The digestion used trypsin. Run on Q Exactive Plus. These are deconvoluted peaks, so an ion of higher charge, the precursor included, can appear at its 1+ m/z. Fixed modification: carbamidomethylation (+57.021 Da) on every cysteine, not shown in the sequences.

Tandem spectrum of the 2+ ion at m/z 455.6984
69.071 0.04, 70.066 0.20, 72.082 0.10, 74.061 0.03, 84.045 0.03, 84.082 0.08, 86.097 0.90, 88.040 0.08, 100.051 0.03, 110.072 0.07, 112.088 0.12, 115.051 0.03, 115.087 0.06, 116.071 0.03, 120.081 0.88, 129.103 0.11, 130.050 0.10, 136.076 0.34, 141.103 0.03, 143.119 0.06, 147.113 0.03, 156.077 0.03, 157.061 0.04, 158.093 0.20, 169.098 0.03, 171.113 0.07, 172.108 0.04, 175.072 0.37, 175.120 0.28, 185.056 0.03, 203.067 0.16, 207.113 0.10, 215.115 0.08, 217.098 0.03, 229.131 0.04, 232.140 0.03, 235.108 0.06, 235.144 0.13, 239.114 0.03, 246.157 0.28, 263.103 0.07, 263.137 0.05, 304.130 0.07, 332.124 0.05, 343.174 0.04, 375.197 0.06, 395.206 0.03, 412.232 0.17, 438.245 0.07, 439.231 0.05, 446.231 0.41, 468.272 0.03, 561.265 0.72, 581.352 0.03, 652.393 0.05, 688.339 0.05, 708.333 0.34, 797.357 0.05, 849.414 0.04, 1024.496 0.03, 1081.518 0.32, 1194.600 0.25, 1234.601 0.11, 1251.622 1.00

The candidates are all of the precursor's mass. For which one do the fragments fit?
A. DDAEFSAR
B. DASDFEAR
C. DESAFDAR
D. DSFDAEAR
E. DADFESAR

Option D: DSFDAEAR.

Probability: 99%
Fragment ions:
- immonium F, 120.08
- y5, 561.27
- a2, 175.07
- y6, 708.33
- y2, 246.16
- y1, 175.12
- y1-17, 158.09
- b2, 203.07
- immonium R-17, 112.09
- int(SF-28), 207.11
- a1, 88.04
- int(FD), 263.10
- y3, 375.20
- int(SF), 235.11
- b3-18, 332.12
- y2-17, 229.13
- int(SF-18), 217.10
- immonium E-18, 84.05
- b2-18, 185.06